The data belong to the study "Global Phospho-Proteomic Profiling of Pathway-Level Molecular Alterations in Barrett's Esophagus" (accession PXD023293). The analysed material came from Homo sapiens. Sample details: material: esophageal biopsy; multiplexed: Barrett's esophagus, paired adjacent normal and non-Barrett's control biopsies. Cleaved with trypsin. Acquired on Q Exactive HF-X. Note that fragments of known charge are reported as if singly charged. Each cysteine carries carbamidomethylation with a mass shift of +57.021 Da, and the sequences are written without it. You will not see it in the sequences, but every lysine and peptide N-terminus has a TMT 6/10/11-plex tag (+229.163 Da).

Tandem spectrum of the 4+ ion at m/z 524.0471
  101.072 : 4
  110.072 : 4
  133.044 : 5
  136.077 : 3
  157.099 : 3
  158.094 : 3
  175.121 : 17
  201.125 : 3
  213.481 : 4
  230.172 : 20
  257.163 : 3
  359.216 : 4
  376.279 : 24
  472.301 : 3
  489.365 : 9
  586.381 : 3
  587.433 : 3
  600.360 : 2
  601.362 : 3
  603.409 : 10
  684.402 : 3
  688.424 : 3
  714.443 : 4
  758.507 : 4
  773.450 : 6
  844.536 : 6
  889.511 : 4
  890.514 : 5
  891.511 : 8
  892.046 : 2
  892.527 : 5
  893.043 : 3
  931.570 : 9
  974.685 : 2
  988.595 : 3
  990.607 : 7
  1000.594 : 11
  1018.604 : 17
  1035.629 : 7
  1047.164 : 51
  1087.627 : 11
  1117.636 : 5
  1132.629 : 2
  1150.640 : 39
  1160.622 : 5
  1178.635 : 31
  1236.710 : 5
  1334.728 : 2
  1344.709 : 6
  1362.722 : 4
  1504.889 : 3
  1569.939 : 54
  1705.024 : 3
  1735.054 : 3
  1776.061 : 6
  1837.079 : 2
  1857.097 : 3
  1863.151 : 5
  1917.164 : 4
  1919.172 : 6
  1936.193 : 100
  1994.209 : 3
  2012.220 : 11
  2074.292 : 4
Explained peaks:
376.28,y1+
489.37,y2+
603.41,y3+
587.43,b1+
844.54,b3+
931.57,b4+
1018.60,b5+
1178.64,b6+
1362.72,b8+
586.38,y3-NH3+
714.44,y4-NH3+
1000.59,b5-H2O+
1160.62,b6-H2O+
1344.71,b8-H2O+
990.61,a5+
1150.64,a6+
1334.73,a8+
101.07,imm. Q
133.04,imm. C(cam)
230.17,whole tag
Match: KQESSCPSQNLK 99%
PTMs: only the fixed ones; Monoisotopic mass: 2092.1555 Da; Explained intensity: 36%; Bonds covered: 9 of 11; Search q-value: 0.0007; Source protein: DCC-interacting protein 13-beta (APPL2, Q8NEU8); Residues: 407-418; Organism: Homo sapiens; Measured neutral mass: 2092.159 Da